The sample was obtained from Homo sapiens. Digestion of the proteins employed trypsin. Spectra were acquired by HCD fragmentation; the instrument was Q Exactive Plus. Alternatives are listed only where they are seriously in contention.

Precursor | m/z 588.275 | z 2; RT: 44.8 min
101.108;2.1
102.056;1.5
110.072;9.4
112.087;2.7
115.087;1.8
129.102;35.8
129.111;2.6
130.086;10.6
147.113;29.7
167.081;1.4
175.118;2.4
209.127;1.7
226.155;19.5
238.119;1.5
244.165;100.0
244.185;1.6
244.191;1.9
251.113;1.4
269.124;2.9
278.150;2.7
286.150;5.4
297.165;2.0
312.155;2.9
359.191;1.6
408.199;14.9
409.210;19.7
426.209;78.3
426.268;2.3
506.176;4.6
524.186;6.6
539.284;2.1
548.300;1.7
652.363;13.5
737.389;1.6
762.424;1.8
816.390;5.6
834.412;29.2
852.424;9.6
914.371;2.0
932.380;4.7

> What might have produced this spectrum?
{"ERGT[Phospho]PPVDPK": "secure"}

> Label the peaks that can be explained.
imm K (101.108); a_1 (102.056); imm R-NH3 (112.087); y_1-H2O (129.102); imm R (129.111); y_1-NH3 (130.086); y_1 (147.113); y_2-H2O (226.155); y_2 (244.165); b_2-NH3 (269.124); b_2 (286.150); internal-PVD (312.155); y_3 (359.191); internal-PPVD (409.210); b_4-H3PO4 (426.209); b_4-H2O (506.176); b_4 (524.186); parent-H3PO4++ (539.284); y_6 (652.363); b_8-H3PO4 (834.412); b_8-H2O (914.371); b_8 (932.380)

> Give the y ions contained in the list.
y1, y2, y3 and y6.

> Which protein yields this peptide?
Protein PRRC2A (PRRC2A, P48634), residues 779 to 788.

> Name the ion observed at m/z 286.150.
The signal at m/z 286.150 is annotated b_2: the first 2 residues (ER), charge 1+.